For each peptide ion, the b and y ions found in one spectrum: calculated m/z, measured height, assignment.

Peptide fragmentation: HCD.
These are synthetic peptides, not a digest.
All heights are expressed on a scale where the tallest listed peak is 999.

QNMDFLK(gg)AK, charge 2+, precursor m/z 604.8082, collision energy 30
147.113 320 y(1)
218.150 559 y(2)
243.109 330 b(2)
374.149 80 b(3)
460.288 999 y(3)
483.758 30 y(7)++
489.176 20 b(4)
496.237 20 b(7)++
540.779 30 y(8)++
573.372 809 y(4)
720.440 869 y(5)
835.467 979 y(6)
966.508 659 y(7)
1062.504 40 b(8)
1080.551 160 y(8)

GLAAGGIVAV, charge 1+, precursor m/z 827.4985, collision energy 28
171.113 60 b(2)
189.123 30 y(2)
242.150 140 b(3)
288.192 70 y(3)
313.187 130 b(4)
370.208 260 b(5)
401.276 20 y(4)
427.230 709 b(6)
458.297 10 y(5)
515.319 30 y(6)
540.314 999 b(7)
586.356 60 y(7)
639.382 649 b(8)
657.393 30 y(8)
710.420 310 b(9)

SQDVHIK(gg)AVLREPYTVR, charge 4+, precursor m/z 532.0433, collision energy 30
175.119 40 y(1)
216.098 140 b(2)
331.125 40 b(3)
460.751 10 y(7)++
482.612 10 y(11)+++
517.293 60 y(8)++
520.307 50 y(12)+++
565.993 370 y(13)+++
566.827 60 y(9)++
567.252 10 b(5)
599.016 200 y(14)+++
602.346 220 y(10)++
603.336 50 b(10)++
635.351 40 y(5)
637.358 999 y(15)+++
680.045 80 y(16)+++
723.415 220 y(11)++
764.394 10 y(6)
779.957 270 y(12)++
848.486 90 y(13)++

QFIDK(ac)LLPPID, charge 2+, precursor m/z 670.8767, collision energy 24
344.182 80 y(3)
441.234 999 y(4)
450.763 20 b(7)++
499.289 80 b(8)++
554.318 30 y(5)
674.351 30 b(5)
787.435 170 b(6)
900.519 350 b(7)
997.572 40 b(8)

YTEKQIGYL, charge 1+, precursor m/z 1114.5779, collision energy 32
265.118 130 b(2)
394.161 90 b(3)
522.256 230 b(4)
650.314 999 b(5)
721.424 140 y(6)
763.398 529 b(6)
820.420 180 b(7)
983.483 190 b(8)

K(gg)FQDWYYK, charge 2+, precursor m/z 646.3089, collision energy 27
147.113 400 y(1)
310.176 539 y(2)
390.214 290 b(2)
473.239 300 y(3)
518.272 190 b(3)
633.299 180 b(4)
659.319 390 y(4)
774.346 450 y(5)
819.378 210 b(5)
902.404 999 y(6)
982.442 300 b(6)
1049.473 509 y(7)
1145.505 250 b(7)

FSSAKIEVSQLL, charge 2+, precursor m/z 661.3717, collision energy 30
132.102 542 y(1)
235.108 531 b(2)
245.186 946 y(2)
382.203 106 b(7)++
431.737 181 b(8)++
475.253 181 b(9)++
521.272 223 b(5)
539.282 244 b(10)++
595.824 74 b(11)++
634.356 276 b(6)
763.398 457 b(7)
862.467 723 b(8)
949.499 255 b(9)
1077.557 999 b(10)
1087.636 85 y(10)
1190.642 85 b(11)

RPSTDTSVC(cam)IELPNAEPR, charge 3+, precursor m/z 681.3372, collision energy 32
175.119 120 y(1)
272.172 260 y(2)
342.177 170 y(6)++
398.719 40 y(7)++
422.712 20 b(8)++
472.251 50 y(4)
502.727 80 b(9)++
557.268 50 b(5)
559.269 40 b(10)++
586.294 110 y(5)
623.790 50 b(11)++
649.332 50 y(11)++
658.315 60 b(6)
683.347 999 y(6)
745.348 150 b(7)
796.431 210 y(7)
821.399 30 b(15)++
844.416 320 b(8)
925.474 270 y(8)
943.452 20 y(17)++
1004.447 240 b(9)
1038.558 120 y(9)
1117.531 60 b(10)
1198.589 50 y(10)
1246.573 190 b(11)
1359.657 40 b(12)

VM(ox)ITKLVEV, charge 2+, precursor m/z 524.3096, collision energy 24
118.086 150 y(1)
247.111 260 b(2)
247.129 70 y(2)
346.197 20 y(3)
360.195 90 b(3)
401.249 50 b(7)++
459.281 10 y(4)
461.243 50 b(4)
465.770 350 b(8)++
474.775 120 y(8)++
587.376 40 y(5)
589.338 20 b(5)
688.424 220 y(6)
702.422 100 b(6)
801.490 999 b(7)
930.533 270 b(8)
948.543 90 y(8)